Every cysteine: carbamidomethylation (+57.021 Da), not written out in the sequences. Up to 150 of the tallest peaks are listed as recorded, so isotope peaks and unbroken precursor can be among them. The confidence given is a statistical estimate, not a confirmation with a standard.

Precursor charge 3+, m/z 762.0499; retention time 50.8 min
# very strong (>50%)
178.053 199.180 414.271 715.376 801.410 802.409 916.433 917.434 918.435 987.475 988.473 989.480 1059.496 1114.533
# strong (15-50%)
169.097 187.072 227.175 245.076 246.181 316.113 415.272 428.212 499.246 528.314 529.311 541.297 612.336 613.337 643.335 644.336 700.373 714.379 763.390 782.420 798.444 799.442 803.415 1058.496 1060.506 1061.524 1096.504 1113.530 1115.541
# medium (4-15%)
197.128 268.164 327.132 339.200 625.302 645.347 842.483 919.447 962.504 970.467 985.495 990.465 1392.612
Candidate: LLDQAASVADELAADSADNPAVK
Estimated confidence: high
Other contenders: -
Mods: none; Precursor mass error: +2.1 ppm; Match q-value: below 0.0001; Taxon: Amycolatopsis mediterranei; Observed mass: 2283.128 Da
Fragment annotation:
414.271 y4
987.475 y10
801.410 y8
916.433 y9
802.409 y8 iso1
199.180 a2
643.335 y6
415.272 y4 iso1
245.076 int DE
528.314 y5
714.379 y7
612.336 b6
1113.530 b11
803.415 y8 iso2
187.072 int AD
169.097 int PA
316.113 int ADE
1096.504 b11-NH3
246.181 y2
541.297 b5
428.212 int LDQA
227.175 b2
268.164 int PAV
327.132 int DNP

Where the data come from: Origin (species): Amycolatopsis mediterranei S699. Sample details: material: cells. The proteins were cleaved with trypsin. Acquired on Q Exactive.